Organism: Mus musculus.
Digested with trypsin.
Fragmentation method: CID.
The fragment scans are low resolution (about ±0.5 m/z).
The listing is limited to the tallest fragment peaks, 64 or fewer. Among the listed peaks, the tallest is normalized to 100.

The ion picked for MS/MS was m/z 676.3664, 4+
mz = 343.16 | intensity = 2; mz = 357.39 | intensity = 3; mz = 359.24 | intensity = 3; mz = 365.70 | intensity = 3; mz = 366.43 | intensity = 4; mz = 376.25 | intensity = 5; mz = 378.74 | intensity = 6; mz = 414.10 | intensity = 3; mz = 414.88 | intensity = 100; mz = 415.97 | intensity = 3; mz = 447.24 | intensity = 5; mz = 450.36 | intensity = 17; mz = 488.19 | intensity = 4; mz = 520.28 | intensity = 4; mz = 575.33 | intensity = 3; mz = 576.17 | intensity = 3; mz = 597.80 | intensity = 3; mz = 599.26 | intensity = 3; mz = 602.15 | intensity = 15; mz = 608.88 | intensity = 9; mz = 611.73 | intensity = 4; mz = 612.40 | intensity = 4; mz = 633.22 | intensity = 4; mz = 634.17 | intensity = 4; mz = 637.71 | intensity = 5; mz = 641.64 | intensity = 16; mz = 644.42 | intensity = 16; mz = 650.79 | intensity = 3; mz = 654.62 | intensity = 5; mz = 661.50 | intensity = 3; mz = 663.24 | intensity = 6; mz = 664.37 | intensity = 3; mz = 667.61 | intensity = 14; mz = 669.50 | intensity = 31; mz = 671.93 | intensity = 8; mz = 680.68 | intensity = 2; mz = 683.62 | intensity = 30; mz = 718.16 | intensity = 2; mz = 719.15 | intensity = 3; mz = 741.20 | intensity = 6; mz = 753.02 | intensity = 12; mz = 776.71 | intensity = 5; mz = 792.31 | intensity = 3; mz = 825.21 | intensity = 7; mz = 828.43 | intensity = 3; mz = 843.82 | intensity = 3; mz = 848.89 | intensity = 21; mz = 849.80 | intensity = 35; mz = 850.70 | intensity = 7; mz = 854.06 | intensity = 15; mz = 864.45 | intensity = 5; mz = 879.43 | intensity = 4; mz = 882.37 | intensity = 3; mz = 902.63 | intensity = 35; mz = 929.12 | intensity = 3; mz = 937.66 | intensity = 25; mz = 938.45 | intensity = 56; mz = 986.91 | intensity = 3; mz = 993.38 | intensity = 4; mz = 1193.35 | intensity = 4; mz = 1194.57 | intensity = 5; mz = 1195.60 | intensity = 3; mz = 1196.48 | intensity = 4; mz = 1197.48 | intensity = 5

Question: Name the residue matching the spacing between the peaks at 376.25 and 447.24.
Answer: Between the peaks lies a gap of 70.99, matching alanine (A), for which the residue mass is 71.04.

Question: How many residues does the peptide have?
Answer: 18 residues long.

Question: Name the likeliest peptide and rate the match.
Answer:
1. (+229.16)-VVREDAPPEDK(+229.16)ESESEAK(+229.16) (prob. 99%)

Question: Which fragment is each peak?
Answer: 376.25 y1 | 447.24 y2 | 663.24 y4 | 879.43 y6 | 683.62 y8^2 | 854.06 y11^2 | 902.63 y12^2 | 602.15 y12^3 | 938.45 y13^2 | 828.43 b5 | 414.88 b5^2 | 450.36 b6^2 | 669.50 b10^2 | 608.88 b12^3 | 753.02 b16^3 | 671.93 parent-H2O^4